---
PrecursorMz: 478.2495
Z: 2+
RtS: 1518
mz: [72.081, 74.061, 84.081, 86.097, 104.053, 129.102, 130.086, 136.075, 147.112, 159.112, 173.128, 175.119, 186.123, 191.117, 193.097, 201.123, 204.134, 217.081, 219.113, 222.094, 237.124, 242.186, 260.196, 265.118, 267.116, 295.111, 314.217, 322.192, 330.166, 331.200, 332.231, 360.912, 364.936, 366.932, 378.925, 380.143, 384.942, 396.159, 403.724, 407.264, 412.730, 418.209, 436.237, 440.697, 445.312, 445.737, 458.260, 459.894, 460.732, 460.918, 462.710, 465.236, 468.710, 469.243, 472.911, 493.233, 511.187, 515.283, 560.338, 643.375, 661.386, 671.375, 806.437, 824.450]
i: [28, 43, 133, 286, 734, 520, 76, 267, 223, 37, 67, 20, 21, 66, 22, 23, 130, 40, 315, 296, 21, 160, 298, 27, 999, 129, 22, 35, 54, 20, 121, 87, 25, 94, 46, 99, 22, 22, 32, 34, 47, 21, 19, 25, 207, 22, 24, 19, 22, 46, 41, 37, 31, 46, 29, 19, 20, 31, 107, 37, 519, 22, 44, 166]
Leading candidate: MYTDLKGK (prob. 99%)
Chemical formula: C42H70N10O13S | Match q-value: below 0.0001 | Protein match: Glucose-1-dehydrogenase (BATR1942_20675, A0ABM5M4J9) | Protein positions: 1-8 | Organism: Bacillus atrophaeus | Precursor neutral mass: 954.484 Da | Order not fixed by the main ion series: none
Matched peaks: 147.112 is y1+ +K, 204.134 is y2+ +G, 332.231 is y3+ +K, 445.312 is y4+ +L, 560.338 is y5+ +D, 661.386 is y6+ +T, 331.200 is y6++, 824.450 is y7+ +Y, 412.730 is y7++, 295.111 is b2+ +MY, 396.159 is b3+ +T, 511.187 is b4+ +D, 129.102 is y1-H2O+, 130.086 is y1-NH3+, 186.123 is y2-H2O+, 314.217 is y3-H2O+, 643.375 is y6-H2O+, 322.192 is y6-H2O++, 806.437 is y7-H2O+, 403.724 is y7-H2O++, 267.116 is a2+, 469.243 is p-H2O++, 217.081 is int. TD, 237.124 is int. YT-CO, 242.186 is int. LK, 265.118 is int. YT, 330.166 is int. TDL, 380.143 is int. YTD, 458.260 is int. TDLK, 493.233 is int. YTDL, 74.061 is imm T, 84.081 is imm K-NH3, 86.097 is imm L/I, 104.053 is imm M, 136.075 is imm Y

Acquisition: The sample material stems from Bacillus atrophaeus ATCC 9372. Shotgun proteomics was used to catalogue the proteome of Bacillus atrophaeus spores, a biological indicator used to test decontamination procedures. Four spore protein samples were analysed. Sample conditions: strain: ATCC 9372; material: spores; extract: SDS-PAGE single band, trypsin digest. Cleavage enzyme: trypsin. Which instrument? Q Exactive HF.